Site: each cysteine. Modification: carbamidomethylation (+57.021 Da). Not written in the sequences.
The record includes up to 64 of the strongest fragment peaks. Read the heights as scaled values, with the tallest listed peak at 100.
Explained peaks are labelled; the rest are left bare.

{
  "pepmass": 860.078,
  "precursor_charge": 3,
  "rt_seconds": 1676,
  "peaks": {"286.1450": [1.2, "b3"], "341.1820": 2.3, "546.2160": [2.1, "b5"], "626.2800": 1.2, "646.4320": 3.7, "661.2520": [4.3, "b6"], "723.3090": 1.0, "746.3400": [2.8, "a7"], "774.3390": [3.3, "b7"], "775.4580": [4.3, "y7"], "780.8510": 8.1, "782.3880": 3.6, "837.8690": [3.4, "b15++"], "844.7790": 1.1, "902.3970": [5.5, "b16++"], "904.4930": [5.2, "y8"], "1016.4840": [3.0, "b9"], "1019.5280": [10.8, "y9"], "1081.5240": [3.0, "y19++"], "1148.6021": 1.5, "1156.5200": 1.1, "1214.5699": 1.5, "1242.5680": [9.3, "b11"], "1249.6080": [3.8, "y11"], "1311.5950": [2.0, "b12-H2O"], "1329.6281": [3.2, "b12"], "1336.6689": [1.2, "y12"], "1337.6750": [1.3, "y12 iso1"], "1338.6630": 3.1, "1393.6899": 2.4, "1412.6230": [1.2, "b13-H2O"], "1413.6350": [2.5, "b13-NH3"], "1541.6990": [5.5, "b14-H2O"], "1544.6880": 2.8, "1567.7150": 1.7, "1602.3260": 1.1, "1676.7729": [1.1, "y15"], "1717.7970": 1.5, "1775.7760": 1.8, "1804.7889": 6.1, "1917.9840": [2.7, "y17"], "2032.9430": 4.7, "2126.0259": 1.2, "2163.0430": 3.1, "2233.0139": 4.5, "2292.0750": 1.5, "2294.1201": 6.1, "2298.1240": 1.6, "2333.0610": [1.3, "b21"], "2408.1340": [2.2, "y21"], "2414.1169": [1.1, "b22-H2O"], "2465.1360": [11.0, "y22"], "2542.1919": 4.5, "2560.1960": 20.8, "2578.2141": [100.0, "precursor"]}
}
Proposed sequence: LGDMEDIKNPESTEDEESIVTVK
Match probability: 99%
Modifications: none
Calculated mass: 2577.2004 Da
Matched intensity: 68%
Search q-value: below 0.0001
Measured neutral mass: 2577.212 Da
Order taken from the database: P10-E11, T13-E14, E17-T21, V22-K23

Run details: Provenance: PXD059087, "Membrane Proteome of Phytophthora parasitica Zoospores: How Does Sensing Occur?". The sample derives from Phytophthora nicotianae. Sample conditions: material: zoospore flagella membrane fraction; time: zoospore stage; medium: V8 liquid medium, then 2% water agar for 7 days, zoospores released in water; extract: membrane-enriched (Mem-PER), SDS-PAGE gel band in-gel tryptic digest. Digestion protease: trypsin. Spectra from timsTOF Pro.